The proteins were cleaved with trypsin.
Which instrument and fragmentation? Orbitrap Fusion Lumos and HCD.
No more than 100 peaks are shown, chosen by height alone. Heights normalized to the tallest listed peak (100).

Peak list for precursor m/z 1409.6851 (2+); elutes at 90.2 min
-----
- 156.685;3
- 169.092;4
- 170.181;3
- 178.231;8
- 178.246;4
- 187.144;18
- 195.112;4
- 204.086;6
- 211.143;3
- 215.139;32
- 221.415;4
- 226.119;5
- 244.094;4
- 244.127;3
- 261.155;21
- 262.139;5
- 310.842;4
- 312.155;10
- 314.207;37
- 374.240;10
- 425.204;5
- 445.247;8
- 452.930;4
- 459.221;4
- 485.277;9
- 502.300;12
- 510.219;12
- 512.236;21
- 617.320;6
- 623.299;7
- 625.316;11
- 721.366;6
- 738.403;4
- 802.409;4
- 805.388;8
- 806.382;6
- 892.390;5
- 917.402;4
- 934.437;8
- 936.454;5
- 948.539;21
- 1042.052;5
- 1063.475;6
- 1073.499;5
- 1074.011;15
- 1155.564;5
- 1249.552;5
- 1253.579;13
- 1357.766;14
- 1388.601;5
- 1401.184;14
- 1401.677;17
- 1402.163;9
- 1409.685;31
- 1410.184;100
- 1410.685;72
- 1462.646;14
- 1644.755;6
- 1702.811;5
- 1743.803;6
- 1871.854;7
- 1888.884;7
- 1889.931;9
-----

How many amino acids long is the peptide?
A total of 24 residues.

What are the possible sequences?
1. TLVMLDEQGEQLERIEEGMDQINK (99%)

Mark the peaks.
a2+ = 187.144; b2+ = 215.139; int. DQ = 244.094; y2-NH3+ = 244.127; y2+ = 261.155; b3+ = 314.207; y3+ = 374.240; b4+ = 445.247; y4-NH3+ = 485.277; y4+ = 502.300; y5+ = 617.320; b7+ = 802.409; y7+ = 805.388; y8-NH3+ = 917.402; y8+ = 934.437; y16-NH3++ = 936.454; y9+ = 1063.475; y18++ = 1073.499; p-NH3++ = 1401.184; p-NH3++ 13C = 1401.677; p++ = 1409.685; p++ 13C = 1410.184; p++ 13C2 = 1410.685; y14+ = 1702.811; y16-NH3+ = 1871.854; y16+ = 1888.884

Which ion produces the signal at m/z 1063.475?
The peak at m/z 1063.475 is y9+: the last 9 residues (EEGMDQINK), charge 1+.

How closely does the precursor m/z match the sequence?
m/z calculated: 1409.6835. Resulting error: +1.1 ppm.

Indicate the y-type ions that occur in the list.
y2, y3, y4, y5, y7, y8, y9, y14, y16 and y18.

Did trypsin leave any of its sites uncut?
1 missed: after R14.